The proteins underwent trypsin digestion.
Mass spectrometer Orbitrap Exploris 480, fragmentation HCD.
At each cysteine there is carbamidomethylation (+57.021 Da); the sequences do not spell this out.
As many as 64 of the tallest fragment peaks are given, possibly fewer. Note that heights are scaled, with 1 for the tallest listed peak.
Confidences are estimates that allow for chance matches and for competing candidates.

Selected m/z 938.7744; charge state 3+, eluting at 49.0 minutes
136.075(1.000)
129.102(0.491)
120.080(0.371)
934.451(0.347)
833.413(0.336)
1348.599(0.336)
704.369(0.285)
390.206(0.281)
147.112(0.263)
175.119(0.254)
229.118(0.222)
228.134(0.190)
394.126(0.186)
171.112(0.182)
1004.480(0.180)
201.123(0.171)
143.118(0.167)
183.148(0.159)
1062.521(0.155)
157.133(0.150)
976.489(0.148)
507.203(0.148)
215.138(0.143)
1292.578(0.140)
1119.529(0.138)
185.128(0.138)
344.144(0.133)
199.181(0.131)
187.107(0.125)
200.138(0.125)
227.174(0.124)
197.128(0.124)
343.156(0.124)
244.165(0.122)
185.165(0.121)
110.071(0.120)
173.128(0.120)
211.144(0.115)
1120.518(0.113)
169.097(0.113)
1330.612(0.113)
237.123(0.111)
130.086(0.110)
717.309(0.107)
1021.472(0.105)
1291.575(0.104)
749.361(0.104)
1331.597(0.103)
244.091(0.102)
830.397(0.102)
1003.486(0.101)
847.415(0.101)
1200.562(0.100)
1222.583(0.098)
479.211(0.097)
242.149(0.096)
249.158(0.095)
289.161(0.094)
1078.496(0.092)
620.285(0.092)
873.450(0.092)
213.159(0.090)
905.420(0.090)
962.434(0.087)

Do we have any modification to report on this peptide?
No reportable modification.

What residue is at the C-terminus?
Arginine [R].

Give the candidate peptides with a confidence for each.
YDDLLNLDVEYIGGDGQTESNITNR [0.99]

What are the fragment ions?
* 175.119 = y1 +R
* 289.161 = y2 +N
* 390.206 = y3 +T
* 704.369 = y6 +SNI
* 833.413 = y7 +E
* 934.451 = y8 +T
* 1062.521 = y9 +Q
* 1119.529 = y10 +G
* 1291.575 = y12 +GD
* 1348.599 = y13 +G
* 394.126 = b3 +YDD
* 507.203 = b4 +L
* 620.285 = b5 +L
* 847.415 = b7 +NL
* 962.434 = b8 +D
* 1330.612 = y13-H2O
* 1331.597 = y13-NH3
* 717.309 = b6-NH3
* 830.397 = b7-NH3
* 479.211 = a4
* 143.118 = internal-IG-CO
* 171.112 = internal-IG
* 197.128 = internal-IT-H2O
* 199.181 = internal-LL-CO
* 200.138 = internal-LN-CO
* 201.123 = internal-DL-CO
* 215.138 = internal-IT
* 227.174 = internal-LL
* 228.134 = internal-LN
* 229.118 = internal-DL
* 343.156 = internal-NLD
* 344.144 = internal-DDL
* 136.075 = immonium Y
* 1292.578 = y12 isotope